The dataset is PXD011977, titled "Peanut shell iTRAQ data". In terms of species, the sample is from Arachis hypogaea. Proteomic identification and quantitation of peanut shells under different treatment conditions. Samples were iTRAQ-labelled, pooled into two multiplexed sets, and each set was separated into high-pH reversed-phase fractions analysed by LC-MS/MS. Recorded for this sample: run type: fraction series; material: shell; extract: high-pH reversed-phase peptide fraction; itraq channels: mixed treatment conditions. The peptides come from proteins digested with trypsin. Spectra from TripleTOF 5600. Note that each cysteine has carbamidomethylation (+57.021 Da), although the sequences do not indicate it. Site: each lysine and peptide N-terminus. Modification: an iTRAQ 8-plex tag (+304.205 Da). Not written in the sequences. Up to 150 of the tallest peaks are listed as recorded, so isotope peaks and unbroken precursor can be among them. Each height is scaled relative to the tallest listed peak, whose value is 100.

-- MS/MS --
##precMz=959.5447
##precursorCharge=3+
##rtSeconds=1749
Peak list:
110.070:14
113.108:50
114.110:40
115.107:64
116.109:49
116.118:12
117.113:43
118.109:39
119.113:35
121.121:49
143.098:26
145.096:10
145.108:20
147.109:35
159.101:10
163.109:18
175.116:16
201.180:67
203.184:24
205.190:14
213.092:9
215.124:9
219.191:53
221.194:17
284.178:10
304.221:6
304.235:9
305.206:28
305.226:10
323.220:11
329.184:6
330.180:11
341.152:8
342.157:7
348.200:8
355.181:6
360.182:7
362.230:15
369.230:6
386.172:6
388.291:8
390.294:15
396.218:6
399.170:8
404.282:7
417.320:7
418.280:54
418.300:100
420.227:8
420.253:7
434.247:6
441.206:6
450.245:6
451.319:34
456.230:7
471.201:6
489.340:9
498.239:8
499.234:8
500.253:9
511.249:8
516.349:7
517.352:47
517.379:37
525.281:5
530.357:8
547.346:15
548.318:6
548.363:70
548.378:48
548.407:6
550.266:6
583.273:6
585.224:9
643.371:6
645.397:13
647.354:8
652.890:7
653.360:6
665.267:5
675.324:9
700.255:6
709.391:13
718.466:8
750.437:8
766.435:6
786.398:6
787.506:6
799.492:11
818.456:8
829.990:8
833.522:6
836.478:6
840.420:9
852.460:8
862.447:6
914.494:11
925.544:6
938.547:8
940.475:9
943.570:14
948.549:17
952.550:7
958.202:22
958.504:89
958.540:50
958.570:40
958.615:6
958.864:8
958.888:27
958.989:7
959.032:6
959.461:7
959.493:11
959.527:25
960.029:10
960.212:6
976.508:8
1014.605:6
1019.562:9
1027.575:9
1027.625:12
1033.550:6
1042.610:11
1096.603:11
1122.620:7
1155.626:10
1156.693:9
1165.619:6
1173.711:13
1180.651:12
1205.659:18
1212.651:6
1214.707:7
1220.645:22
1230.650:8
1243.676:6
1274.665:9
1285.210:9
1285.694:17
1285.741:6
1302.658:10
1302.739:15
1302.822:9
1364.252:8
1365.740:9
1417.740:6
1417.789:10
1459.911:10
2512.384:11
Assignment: IVPANIDKPDWADDGIPK (confident)
Modified residues: only the fixed ones
Elemental formula: C110[13C]21H210N31[15N]3O37
Theoretical neutral mass: 2875.6212 Da
Error: -3.1 ppm
Matched intensity: 33%
Cleavages seen: 13 of 17
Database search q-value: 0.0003
Peak labels: tag reporter at 113.108; tag reporter at 114.110; tag reporter at 115.107; tag reporter at 116.109; tag reporter at 116.118; tag reporter at 117.113; tag reporter at 118.109; tag reporter at 119.113; tag reporter at 121.121; a_1 at 390.294; int. PDW at 399.170; b_1 at 418.300; y_1 at 451.319; b_2 at 517.379; y_2 at 548.378; int. DKP at 645.397; y_4 at 718.466; b_5 at 799.492; y_5 at 833.522; y_6 at 948.549; y_7 at 1019.562; b_7 at 1027.625; y_14^2 at 1096.603; y_16^2 at 1180.651; y_8 at 1205.659; y_9-H2O at 1302.658; y_10 at 1417.740; b_8 at 1459.911